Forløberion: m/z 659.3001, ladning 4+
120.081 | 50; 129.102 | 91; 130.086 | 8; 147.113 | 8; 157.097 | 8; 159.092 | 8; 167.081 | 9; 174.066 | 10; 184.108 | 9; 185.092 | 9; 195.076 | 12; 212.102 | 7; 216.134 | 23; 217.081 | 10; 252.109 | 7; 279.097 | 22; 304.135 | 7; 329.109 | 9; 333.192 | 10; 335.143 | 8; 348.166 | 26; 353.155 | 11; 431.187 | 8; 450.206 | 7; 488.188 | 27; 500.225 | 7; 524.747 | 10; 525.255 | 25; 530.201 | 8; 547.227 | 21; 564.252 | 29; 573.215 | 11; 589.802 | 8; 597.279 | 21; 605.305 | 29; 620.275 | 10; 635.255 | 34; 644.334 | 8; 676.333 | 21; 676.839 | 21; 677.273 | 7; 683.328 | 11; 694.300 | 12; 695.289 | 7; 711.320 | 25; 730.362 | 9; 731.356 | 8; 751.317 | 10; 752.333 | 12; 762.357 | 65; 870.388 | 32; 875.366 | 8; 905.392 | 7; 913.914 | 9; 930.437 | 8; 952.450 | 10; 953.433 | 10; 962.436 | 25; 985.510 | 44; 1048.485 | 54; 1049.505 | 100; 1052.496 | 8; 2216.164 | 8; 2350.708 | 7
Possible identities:
  NPTNHFPSSEGDSSKPSLM[Oxidation]SNAWK, firm
PTMs: oxidation on M19
Molecular formula: C112H168N32O40S
Precursor mass error: -3.9 ppm
Taxon: Homo sapiens
Order not shown by the fragments: N1-P2, T3-H5, S9-E10, G11-D12, S13-K15, S17-L18, S20-A22
Explained peaks:
120.081 | 50 = Imm-F; 129.102 | 91 = y1-18; 130.086 | 8 = y1-17; 147.113 | 8 = y1; 157.097 | 8 = internal PS-28; 159.092 | 8 = Imm-W; 167.081 | 9 = internal PS-18; 174.066 | 10 = unassigned; 184.108 | 9 = a2; 185.092 | 9 = internal PS; 195.076 | 12 = b2-17; 212.102 | 7 = b2; 216.134 | 23 = internal SK; 217.081 | 10 = internal SE; 252.109 | 7 = internal NH; 279.097 | 22 = unassigned; 304.135 | 7 = unassigned; 329.109 | 9 = unassigned; 333.192 | 10 = y2; 335.143 | 8 = internal TNH-18; 348.166 | 26 = unassigned; 353.155 | 11 = internal TNH; 431.187 | 8 = unassigned; 450.206 | 7 = internal PTNH; 488.188 | 27 = unassigned; 500.225 | 7 = internal TNHF; 524.747 | 10 = unassigned; 525.255 | 25 = y9^2; 530.201 | 8 = unassigned; 547.227 | 21 = b5-17; 564.252 | 29 = b5; 573.215 | 11 = internal PSSEGD; 589.802 | 8 = unassigned; 597.279 | 21 = internal PTNHF; 605.305 | 29 = y5; 620.275 | 10 = unassigned; 635.255 | 34 = unassigned; 644.334 | 8 = y12-64^2; 676.333 | 21 = y12^2; 676.839 | 21 = y12^2 iso1; 677.273 | 7 = b13-17^2; 683.328 | 11 = unassigned; 694.300 | 12 = b6-17; 695.289 | 7 = unassigned; 711.320 | 25 = b6; 730.362 | 9 = y14-64^2; 731.356 | 8 = unassigned; 751.317 | 10 = unassigned; 752.333 | 12 = y6; 762.357 | 65 = y14^2; 870.388 | 32 = y16^2; 875.366 | 8 = unassigned; 905.392 | 7 = y17-17^2; 913.914 | 9 = y17^2; 930.437 | 8 = y18-64^2; 952.450 | 10 = y8; 953.433 | 10 = y18-18^2; 962.436 | 25 = y18^2; 985.510 | 44 = y9-64; 1048.485 | 54 = unassigned; 1049.505 | 100 = y9; 1052.496 | 8 = unassigned; 2216.164 | 8 = unassigned; 2350.708 | 7 = unassigned

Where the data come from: The origin of the sample is Homo sapiens. Protease used: trypsin. The spectra were recorded with HCD fragmentation.